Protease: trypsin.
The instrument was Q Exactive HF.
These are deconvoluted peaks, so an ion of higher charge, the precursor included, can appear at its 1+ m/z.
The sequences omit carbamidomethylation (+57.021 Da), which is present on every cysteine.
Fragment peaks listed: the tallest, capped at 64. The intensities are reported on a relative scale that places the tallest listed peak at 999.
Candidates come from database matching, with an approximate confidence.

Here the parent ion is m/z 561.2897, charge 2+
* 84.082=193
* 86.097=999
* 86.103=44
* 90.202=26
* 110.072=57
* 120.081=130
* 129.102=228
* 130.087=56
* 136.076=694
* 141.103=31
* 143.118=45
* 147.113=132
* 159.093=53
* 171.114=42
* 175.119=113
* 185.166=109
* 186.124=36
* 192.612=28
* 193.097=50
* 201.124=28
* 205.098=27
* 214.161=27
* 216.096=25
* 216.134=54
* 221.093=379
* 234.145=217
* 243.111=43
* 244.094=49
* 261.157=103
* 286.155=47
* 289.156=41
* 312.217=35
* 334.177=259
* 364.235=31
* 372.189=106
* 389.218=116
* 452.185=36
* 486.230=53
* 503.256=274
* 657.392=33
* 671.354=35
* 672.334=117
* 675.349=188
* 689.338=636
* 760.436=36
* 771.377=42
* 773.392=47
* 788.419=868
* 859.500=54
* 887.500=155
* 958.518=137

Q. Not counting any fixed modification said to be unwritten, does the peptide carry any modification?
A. None to report.

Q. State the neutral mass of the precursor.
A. The neutral mass is 1120.565 Da, from (m/z − 1.00728) × 2.

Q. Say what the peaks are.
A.
147.113,y1
261.157,y2
389.218,y3
503.256,y4
689.338,y5
788.419,y6
958.518,y8
221.093,b2
334.177,b3
129.102,y1-H2O
130.087,y1-NH3
372.189,y3-NH3
486.230,y4-NH3
771.377,y6-NH3
193.097,a2
143.118,internal-GI-CO
171.114,internal-GI
243.111,internal-NQ
286.155,internal-VW
84.082,immonium K-NH3
86.097,immonium L/I
136.076,immonium Y
159.093,immonium W

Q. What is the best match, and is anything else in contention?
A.
* YGIVWNQNK	99%

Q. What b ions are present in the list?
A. b2 and b3.

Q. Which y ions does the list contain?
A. y1, y2, y3, y4, y5, y6 and y8.

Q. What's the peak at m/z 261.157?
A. m/z 261.157 is assigned as y2, that is, the last 2 residues (NK), charge 1+.

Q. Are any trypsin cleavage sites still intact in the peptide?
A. None present.